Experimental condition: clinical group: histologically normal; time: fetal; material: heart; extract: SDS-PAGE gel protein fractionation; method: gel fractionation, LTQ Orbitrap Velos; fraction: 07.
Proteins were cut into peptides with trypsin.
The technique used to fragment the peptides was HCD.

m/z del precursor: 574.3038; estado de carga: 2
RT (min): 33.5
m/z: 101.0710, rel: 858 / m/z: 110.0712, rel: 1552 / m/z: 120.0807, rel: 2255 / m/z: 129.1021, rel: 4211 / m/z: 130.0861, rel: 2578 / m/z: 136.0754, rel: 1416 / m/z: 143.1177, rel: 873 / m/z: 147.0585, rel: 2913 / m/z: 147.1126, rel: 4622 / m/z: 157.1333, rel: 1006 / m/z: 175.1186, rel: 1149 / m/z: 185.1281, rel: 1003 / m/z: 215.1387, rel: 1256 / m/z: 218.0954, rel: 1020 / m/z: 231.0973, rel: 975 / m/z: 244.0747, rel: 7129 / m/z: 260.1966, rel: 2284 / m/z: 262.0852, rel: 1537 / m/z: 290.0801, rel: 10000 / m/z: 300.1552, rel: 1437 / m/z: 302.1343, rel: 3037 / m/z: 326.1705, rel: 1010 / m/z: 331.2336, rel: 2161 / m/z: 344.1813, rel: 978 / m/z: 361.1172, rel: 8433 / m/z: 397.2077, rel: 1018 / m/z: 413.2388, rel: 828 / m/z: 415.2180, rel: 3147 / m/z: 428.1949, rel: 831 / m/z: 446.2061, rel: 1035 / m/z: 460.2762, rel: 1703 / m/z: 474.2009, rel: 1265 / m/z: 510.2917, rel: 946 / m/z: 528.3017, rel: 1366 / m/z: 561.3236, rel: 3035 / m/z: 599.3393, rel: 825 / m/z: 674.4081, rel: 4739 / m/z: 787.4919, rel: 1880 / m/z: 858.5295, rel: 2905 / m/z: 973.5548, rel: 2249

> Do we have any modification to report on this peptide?
Yes, modified as follows: carbamylation on the N-terminus.

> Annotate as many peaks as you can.
m/z 147.1126: y1
m/z 260.1966: y2
m/z 331.2336: y3
m/z 460.2762: y4
m/z 561.3236: y5
m/z 674.4081: y6
m/z 787.4919: y7
m/z 858.5295: y8
m/z 973.5548: y9
m/z 290.0801: b2
m/z 361.1172: b3
m/z 474.2009: b4
m/z 129.1021: y1-H2O
m/z 130.0861: y1-NH3
m/z 147.0585: a1
m/z 262.0852: a2
m/z 446.2061: a4
m/z 157.1333: AI-CO internal
m/z 185.1281: AI internal
m/z 215.1387: LT internal
m/z 231.0973: TE internal
m/z 300.1552: DAI internal
m/z 302.1343: TEA internal
m/z 326.1705: LTE-H2O internal
m/z 344.1813: LTE internal
m/z 413.2388: DAIL internal
m/z 415.2180: LTEA internal

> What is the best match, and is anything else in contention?
[Carbamyl]-MDAILTEAIK
Confidence: secure

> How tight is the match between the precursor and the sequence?
The m/z calculates to 574.3050, so the error is -2.1 ppm.

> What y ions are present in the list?
y1, y2, y3, y4, y5, y6, y7, y8 and y9.